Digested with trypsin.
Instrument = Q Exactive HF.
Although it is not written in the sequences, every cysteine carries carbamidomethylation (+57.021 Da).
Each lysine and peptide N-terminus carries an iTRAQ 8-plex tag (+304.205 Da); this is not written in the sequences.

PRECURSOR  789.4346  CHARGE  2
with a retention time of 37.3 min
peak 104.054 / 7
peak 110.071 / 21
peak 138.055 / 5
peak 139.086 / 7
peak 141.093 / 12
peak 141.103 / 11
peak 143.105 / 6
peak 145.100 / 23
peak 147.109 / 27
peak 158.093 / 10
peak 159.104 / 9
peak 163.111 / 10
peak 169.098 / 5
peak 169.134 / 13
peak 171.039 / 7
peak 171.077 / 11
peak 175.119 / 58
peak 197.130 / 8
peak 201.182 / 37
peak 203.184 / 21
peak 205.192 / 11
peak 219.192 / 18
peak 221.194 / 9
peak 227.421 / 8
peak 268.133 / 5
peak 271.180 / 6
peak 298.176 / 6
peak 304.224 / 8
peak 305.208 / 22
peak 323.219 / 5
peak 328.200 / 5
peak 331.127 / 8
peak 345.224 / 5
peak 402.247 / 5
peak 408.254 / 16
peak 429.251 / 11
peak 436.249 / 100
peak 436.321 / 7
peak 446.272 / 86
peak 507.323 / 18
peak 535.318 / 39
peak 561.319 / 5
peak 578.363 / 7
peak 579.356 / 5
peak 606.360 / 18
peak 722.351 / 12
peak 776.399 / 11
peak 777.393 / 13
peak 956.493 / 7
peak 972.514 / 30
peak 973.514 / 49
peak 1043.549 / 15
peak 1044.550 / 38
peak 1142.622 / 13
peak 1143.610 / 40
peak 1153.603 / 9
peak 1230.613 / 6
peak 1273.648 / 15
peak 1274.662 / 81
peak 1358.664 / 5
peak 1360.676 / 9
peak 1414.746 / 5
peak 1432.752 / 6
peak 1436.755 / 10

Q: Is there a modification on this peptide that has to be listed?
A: No, none to report.

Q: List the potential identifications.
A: MVAPVTGGDTGIR (almost certain, 99%)

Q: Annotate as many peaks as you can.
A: 175.119 [y1], 345.224 [y3], 446.272 [y4], 776.399 [y8], 972.514 [y10], 1043.549 [y11], 1142.622 [y12], 436.249 [b1], 535.318 [b2], 606.360 [b3], 158.093 [y1-NH3], 271.180 [y2-NH3], 328.200 [y3-NH3], 429.251 [y4-NH3], 408.254 [a1], 507.323 [a2], 578.363 [a3], 141.103 [internal-AP-CO], 169.098 [internal-AP], 169.134 [internal-PV-CO], 197.130 [internal-PV], 298.176 [internal-PVT], 331.127 [internal-TGGD], 104.054 [imm. M]

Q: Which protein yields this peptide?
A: Syndecan binding protein (SDCBP, A0A452F195), residues 153 to 165; the same sequence is also encoded elsewhere (other genes: 1).

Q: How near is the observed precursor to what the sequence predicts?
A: Calc. m/z 789.4348, error -0.2 ppm.

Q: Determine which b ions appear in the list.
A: b1, b2 and b3.